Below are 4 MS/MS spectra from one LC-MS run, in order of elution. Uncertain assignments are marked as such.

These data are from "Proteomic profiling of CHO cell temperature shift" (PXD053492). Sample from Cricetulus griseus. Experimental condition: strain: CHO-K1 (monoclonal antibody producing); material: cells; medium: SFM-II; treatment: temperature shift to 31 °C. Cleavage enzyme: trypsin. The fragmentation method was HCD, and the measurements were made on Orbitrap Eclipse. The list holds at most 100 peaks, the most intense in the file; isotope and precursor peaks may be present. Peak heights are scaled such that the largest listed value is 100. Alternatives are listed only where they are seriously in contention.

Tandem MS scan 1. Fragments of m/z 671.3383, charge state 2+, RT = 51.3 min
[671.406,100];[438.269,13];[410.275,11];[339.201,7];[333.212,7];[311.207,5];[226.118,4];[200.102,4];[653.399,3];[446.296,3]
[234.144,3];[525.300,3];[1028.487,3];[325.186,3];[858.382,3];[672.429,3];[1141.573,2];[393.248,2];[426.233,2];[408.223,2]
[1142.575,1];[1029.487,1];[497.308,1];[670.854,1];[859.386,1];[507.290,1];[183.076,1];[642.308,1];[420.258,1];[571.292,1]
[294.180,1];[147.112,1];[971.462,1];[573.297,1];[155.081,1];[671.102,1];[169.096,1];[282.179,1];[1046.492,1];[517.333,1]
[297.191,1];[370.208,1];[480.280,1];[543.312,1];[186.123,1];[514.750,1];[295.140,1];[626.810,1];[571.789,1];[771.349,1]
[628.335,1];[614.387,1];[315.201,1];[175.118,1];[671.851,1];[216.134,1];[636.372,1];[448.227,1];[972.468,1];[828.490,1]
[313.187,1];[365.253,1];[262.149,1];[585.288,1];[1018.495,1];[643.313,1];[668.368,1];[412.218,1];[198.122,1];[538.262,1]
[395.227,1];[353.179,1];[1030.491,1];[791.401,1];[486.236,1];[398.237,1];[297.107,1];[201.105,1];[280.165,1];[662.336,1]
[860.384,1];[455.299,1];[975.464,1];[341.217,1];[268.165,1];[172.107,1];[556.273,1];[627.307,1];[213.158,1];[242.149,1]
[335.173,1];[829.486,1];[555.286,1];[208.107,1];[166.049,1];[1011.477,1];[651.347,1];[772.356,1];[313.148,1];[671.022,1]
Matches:
- AQLGISEGHWSR isolated at M+1 | secure, 99%
PTMs: none; Formula: C58H89N19O18; Calculated mass: 1339.6633 Da; Intensity explained: 12%; Bonds covered: 10 of 11; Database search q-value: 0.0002
Ion assignments: 172.107 = a2; 175.118 = y1; 183.076 = b2-NH3; 200.102 = b2; 201.105 = b2 M+1; 262.149 = y2; 313.187 = b3; 353.179 = b4-NH3; 370.208 = b4; 448.227 = y3; 486.236 = y8^2; 514.750 = y9^2; 571.292 = y10^2; 571.789 = y10^2 M+1; 585.288 = y4; 626.810 = y11-NH3^2; 627.307 = y11-NH3^2 M+1; 642.308 = y5; 643.313 = y5 M+1; 771.349 = y6; 772.356 = y6 M+1; 858.382 = y7; 859.386 = y7 M+1; 860.384 = y7 M+2; 971.462 = y8; 972.468 = y8 M+1; 1028.487 = y9; 1029.487 = y9 M+1; 1030.491 = y9 M+2; 1141.573 = y10; 1142.575 = y10 M+1

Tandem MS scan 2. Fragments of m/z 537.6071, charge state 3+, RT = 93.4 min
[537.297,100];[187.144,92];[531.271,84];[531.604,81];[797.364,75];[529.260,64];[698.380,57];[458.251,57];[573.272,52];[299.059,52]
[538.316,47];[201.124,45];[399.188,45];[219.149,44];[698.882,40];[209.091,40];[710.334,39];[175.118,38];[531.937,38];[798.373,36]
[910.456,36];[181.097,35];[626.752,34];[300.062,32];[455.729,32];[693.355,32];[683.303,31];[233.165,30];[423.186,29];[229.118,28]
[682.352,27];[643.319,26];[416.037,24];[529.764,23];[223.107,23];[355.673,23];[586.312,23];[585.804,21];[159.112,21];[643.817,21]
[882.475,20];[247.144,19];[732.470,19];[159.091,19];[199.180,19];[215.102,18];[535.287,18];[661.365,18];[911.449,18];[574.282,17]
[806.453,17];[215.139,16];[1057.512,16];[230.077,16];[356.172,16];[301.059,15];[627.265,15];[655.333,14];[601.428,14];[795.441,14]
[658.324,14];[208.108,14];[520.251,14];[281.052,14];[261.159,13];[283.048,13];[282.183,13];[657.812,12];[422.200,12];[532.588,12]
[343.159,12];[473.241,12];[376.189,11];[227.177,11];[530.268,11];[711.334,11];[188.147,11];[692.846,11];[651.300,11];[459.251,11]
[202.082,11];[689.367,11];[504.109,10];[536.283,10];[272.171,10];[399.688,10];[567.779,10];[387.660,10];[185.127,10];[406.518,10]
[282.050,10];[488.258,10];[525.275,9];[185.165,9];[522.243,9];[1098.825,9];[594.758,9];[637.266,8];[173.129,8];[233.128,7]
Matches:
- QPVDIFLSHDWPR isolated at M+1 | secure, 99%
PTMs: none; Formula: C75H108N20O20; Calculated mass: 1608.8049 Da; Intensity explained: 52%; Bonds covered: 11 of 12; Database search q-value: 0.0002
Ion assignments: 159.091 = imm W; 173.129 = internal-LS-CO; 175.118 = y1; 201.124 = internal-LS; 208.108 = b2-H2O; 209.091 = b2-NH3; 215.102 = internal-VD; 229.118 = internal-DI; 233.165 = internal-IF-CO; 261.159 = internal-IF; 272.171 = y2; 355.673 = y5^2; 356.172 = y5^2 M+1; 399.188 = y6^2; 399.688 = y6^2 M+1; 422.200 = b4-H2O; 423.186 = b4-NH3; 455.729 = y7^2; 458.251 = y3; 459.251 = y3 M+1; 520.251 = y8-H2O^2; 529.260 = y8^2; 529.764 = y8^2 M+1; 530.268 = y8^2 M+2; 531.271 = p-H2O^3; 531.604 = p-H2O^3 M+1; 531.937 = p-H2O^3 M+2; 535.287 = b5-H2O; 567.779 = b10-H2O^2; 573.272 = y4; 585.804 = y9^2; 586.312 = y9^2 M+1; 643.319 = y10^2; 643.817 = y10^2 M+1; 682.352 = b6-H2O; 692.846 = y11^2; 710.334 = y5; 711.334 = y5 M+1; 795.441 = b7-H2O; 797.364 = y6; 798.373 = y6 M+1; 882.475 = b8-H2O; 910.456 = y7; 1057.512 = y8

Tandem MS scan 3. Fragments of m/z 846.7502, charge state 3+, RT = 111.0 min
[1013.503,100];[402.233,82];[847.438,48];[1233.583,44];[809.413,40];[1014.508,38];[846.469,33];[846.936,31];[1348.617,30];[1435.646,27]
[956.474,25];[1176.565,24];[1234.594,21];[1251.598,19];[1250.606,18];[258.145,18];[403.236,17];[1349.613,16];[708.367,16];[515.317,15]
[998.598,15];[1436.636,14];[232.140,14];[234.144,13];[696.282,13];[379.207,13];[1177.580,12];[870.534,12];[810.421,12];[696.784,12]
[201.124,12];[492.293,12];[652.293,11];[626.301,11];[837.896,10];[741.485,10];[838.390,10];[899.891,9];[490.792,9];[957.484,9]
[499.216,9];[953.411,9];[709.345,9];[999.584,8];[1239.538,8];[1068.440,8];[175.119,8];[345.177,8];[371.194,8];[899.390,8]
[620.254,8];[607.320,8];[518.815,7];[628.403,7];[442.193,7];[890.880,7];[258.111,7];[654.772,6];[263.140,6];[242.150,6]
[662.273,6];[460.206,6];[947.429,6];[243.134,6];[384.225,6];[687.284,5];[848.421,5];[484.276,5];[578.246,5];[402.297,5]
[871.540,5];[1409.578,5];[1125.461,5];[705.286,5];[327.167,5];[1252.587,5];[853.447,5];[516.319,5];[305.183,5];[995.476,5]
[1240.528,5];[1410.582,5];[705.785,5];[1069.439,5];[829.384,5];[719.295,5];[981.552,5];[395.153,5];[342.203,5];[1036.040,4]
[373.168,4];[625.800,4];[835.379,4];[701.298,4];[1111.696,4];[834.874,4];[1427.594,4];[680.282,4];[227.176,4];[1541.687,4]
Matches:
- N(deam)GPGFHNDIDGNSTIQELLIPASK | probable, 85%
- NGPGFHN(deam)DIDGNSTIQELLIPASK | outside chance, 10%
Too few site-determining ions to place the modification firmly.
PTMs: deamidation on N1; Formula: C110H172N30O39; Calculated mass: 2537.2398 Da; Intensity explained: 26%; Bonds covered: 13 of 23; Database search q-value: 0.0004
Ion assignments, taking the likeliest candidate: 234.144 = y2; 305.183 = y3; 371.194 = internal-IQE; 384.225 = y4-H2O; 402.233 = y4; 403.236 = y4 M+1; 484.276 = internal-IQEL; 490.792 = y9-H2O^2; 515.317 = y5; 516.319 = y5 M+1; 620.254 = b12^2; 628.403 = y6; 654.772 = b13-H2O^2; 705.286 = b14-H2O^2; 705.785 = b14-H2O^2 M+1; 741.485 = y7; 834.874 = b16^2; 835.379 = b16^2 M+1; 870.534 = y8; 871.540 = y8 M+1; 890.880 = b17-NH3^2; 899.390 = b17^2; 899.891 = b17^2 M+1; 947.429 = b18-NH3^2; 953.411 = b9; 981.552 = y9-NH3; 998.598 = y9; 1068.440 = b10; 1069.439 = b10 M+1; 1125.461 = b11; 1409.578 = b14-H2O; 1410.582 = b14-H2O M+1; 1427.594 = b14

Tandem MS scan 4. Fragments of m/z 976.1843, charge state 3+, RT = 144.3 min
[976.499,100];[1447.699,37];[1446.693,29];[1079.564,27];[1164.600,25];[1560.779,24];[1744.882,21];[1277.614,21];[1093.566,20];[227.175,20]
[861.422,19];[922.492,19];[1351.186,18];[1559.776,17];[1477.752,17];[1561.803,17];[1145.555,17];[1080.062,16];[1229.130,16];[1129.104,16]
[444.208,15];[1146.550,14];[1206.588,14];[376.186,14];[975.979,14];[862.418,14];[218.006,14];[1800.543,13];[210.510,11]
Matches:
- LLSGVEAVN(deam)SIVALLSVDFHALEQDASK | uncertain, 40%
Ion assignments: 227.175 = b2; 861.422 = y8; 862.418 = y8 M+1; 1079.564 = y20^2; 1080.062 = y20^2 M+1; 1129.104 = y21^2; 1145.555 = y10; 1146.550 = y10 M+1; 1164.600 = y22^2; 1229.130 = y23^2; 1446.693 = y13; 1447.699 = y13 M+1; 1559.776 = y14; 1560.779 = y14 M+1